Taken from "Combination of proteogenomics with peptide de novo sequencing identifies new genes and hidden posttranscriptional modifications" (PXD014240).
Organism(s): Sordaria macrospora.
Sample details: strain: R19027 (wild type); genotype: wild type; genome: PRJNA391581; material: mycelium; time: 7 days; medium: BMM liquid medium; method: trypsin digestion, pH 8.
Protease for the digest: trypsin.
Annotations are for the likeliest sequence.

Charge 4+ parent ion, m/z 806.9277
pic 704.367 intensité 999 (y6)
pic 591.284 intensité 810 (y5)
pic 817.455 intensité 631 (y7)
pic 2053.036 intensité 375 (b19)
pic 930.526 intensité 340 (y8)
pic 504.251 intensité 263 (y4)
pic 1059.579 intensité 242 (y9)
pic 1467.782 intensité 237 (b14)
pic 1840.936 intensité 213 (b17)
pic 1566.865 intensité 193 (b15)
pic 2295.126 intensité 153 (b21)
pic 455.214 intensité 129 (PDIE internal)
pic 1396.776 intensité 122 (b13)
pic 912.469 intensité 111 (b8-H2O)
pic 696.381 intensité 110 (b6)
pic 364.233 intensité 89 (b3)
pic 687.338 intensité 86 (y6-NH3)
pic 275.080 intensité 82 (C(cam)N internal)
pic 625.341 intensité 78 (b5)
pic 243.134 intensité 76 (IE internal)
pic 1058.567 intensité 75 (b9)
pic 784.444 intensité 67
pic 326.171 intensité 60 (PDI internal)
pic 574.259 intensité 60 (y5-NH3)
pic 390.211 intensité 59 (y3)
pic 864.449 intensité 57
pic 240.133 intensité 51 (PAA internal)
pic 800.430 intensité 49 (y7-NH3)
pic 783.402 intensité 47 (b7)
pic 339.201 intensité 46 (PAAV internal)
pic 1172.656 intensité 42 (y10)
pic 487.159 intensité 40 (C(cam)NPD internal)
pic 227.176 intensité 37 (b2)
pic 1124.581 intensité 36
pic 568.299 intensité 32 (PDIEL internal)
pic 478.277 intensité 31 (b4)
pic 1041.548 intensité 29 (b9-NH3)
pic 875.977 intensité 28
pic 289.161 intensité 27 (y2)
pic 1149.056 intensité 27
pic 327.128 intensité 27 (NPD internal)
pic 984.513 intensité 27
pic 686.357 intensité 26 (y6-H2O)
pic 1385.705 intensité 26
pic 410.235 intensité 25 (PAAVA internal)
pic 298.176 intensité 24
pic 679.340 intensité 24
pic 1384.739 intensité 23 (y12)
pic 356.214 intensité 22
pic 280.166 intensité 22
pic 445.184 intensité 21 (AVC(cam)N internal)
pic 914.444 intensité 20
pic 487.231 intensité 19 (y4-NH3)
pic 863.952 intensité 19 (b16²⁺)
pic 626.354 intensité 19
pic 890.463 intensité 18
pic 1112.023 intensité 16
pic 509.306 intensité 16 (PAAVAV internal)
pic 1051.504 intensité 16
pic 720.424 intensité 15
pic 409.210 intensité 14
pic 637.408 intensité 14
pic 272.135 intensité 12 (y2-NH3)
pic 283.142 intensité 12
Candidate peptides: {"ILHNFASFKPAAVAVC(cam)NPDIELLISNTNR": "secure, 99%"}
Theoretical neutral mass: 3223.6812 Da | Share of listed intensity explained: 93% | Bonds covered: 21 of 28